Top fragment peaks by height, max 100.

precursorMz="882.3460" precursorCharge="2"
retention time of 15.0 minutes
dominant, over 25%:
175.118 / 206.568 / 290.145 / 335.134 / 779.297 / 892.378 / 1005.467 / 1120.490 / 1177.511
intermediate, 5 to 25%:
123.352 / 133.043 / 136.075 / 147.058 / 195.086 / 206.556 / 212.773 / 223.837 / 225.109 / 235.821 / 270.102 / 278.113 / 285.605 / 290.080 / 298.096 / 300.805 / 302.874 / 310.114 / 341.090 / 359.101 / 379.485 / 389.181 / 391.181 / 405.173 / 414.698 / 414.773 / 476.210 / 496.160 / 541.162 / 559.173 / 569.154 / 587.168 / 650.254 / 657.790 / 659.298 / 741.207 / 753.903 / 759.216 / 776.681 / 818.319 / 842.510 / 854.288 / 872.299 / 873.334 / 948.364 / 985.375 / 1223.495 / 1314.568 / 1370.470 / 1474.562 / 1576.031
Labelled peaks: 175.118 is y1 +R, 290.145 is y2 +D, 405.173 is y3 +D, 476.210 is y4 +A, 650.254 is y5 +C[Propionamide], 779.297 is y6 +E, 892.378 is y7 +L, 1005.467 is y8 +L, 1120.490 is y9 +D, 1177.511 is y10 +G, 1314.568 is y11 +H, 657.790 is y11^2+, 290.080 is b2 +EC[Carbamidomethyl], 587.168 is b4 +C[Carbamidomethyl]H, 759.216 is b6 +GD, 872.299 is b7 +L, 985.375 is b8 +L, 569.154 is b4-18, 741.207 is b6-18, 854.288 is b7-18, 559.173 is a4, 873.334 is p-18^2+, 195.086 is internal HG, 270.102 is internal C[Carbamidomethyl]H-28, 298.096 is internal C[Carbamidomethyl]H, 310.114 is internal HGD, 133.043 is imm(C(cam))
ID: EC[Carbamidomethyl]C[Carbamidomethyl]HGDLLEC[Propionamide]ADDR, probability 90%
Modifications: carbamidomethylation on C2, carbamidomethylation on C3 and propionamide on C10 | Error: +3.7 ppm | Matched intensity: 56% | Bonds covered: 12 of 13 | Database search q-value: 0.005 | Precursor neutral mass: 1762.677 Da

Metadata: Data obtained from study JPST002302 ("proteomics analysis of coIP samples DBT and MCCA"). Species sampled: Mus musculus. The sample: genotype: wild type; treatment: IgG control pull-down. Enzyme used for proteolysis: trypsin. MS2 spectra: HCD, acquired on Q Exactive.